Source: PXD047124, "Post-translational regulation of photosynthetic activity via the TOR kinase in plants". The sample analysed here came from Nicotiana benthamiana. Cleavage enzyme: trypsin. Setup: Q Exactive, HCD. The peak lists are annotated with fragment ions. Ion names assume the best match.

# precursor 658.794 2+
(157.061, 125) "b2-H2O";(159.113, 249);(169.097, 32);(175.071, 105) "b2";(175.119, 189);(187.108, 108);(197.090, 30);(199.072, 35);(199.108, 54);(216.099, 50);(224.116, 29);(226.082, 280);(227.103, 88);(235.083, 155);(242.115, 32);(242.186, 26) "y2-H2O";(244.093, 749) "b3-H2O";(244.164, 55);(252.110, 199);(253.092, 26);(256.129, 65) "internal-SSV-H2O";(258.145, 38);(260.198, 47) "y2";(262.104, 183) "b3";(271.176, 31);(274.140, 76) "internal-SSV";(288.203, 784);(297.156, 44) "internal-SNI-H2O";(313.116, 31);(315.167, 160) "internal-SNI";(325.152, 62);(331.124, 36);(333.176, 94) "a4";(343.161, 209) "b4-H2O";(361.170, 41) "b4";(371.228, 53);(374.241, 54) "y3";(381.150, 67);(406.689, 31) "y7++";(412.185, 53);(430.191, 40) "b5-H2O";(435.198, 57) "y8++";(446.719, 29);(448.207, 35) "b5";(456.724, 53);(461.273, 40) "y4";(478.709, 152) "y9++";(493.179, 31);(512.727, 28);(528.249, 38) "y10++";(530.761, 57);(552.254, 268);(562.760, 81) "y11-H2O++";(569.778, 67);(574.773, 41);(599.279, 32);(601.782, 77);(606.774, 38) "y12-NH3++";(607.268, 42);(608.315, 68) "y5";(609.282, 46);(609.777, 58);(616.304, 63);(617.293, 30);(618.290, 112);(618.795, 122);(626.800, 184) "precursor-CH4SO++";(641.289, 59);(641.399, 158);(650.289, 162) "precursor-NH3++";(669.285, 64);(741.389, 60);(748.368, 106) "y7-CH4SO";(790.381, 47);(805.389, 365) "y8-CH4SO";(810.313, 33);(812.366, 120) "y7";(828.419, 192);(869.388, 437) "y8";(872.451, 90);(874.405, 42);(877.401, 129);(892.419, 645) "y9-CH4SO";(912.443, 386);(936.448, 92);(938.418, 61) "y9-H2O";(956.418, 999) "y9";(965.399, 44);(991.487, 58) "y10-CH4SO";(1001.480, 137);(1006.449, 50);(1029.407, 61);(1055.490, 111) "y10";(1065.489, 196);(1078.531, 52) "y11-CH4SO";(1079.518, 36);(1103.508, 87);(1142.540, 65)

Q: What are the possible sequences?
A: {"SSSVSGGM(ox)M(ox)SNIK": "99%"}
Probable second peptide in the scan: LTPESSSPSNNGK (2+, m/z 659.32): y6 (616.304), y9 (877.401), y10 (1006.449), y11 (1103.508)